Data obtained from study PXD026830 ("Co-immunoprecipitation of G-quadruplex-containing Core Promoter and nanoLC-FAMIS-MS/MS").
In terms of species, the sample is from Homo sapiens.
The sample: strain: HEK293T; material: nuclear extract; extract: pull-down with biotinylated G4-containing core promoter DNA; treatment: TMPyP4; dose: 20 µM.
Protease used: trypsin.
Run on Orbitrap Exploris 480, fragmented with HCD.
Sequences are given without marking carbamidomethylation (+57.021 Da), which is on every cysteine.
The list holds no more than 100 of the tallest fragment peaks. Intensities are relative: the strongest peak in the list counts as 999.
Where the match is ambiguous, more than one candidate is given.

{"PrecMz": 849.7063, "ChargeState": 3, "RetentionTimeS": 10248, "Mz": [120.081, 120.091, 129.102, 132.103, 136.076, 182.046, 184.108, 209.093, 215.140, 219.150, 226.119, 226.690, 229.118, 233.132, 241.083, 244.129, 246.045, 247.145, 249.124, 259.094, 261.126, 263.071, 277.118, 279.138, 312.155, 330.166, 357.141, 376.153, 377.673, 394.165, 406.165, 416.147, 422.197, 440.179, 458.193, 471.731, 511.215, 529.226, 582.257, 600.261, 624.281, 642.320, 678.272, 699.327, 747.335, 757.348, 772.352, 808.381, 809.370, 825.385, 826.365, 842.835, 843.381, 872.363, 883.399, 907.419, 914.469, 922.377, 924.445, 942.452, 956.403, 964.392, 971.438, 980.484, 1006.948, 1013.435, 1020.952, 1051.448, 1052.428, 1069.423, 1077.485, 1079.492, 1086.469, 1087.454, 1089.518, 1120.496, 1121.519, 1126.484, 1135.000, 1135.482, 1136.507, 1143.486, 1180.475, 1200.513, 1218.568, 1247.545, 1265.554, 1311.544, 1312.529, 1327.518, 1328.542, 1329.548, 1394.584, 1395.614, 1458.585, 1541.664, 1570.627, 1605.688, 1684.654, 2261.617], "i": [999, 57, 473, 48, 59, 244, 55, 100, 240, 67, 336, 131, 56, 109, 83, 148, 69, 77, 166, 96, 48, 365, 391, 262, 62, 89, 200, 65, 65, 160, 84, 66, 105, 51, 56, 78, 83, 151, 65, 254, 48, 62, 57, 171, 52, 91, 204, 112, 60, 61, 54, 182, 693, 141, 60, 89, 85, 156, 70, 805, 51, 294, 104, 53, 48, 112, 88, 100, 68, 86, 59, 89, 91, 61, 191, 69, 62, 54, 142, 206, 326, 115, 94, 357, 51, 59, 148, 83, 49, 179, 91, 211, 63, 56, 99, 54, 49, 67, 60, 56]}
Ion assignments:
mz,ion
132.103,y1
279.138,y2
394.165,y3
757.348,y6
872.363,y7
971.438,y8
1086.469,y9
1143.486,y10
1200.513,y11
1329.548,y12
1458.585,y13
1605.688,y14
244.129,b2
600.261,b6
772.352,b8
843.381,b9
422.197,b9++
942.452,b10
471.731,b10++
1089.518,b11
1218.568,b12
964.392,b19++
1020.952,b20++
1077.485,b21++
1135.000,b22++
215.140,y2-CH4SO
261.126,y2-H2O
330.166,y3-CH4SO
376.153,y3-H2O
1079.492,y10-CH4SO
1136.507,y11-CH4SO
1265.554,y12-CH4SO
1311.544,y12-H2O
1541.664,y14-CH4SO
226.119,b2-H2O
582.257,b6-H2O
377.673,b8-H2O++
825.385,b9-H2O
826.365,b9-NH3
924.445,b10-H2O
1126.484,b22-NH3++
219.150,int VF-CO
229.118,int LD
241.083,int EE-H2O
247.145,int VF
249.124,int FE-CO
259.094,int EE
263.071,int DM[Oxidation]
277.118,int FE
357.141,int PSGD
406.165,int FEE
458.193,int PSGDT
529.226,int PSGDTA
120.081,Imm-F
Leading candidate: DKPSGDTAAVFEEGGDVDDLLDM[Oxidation]I and a sodium ion in place of a proton (+21.982 Da), position not fixed by the fragments (prob. 90%)
Protein match: X-ray repair cross-complementing protein 5 (XRCC5, P13010) | Organism: Homo sapiens | Neutral mass: 2546.097 Da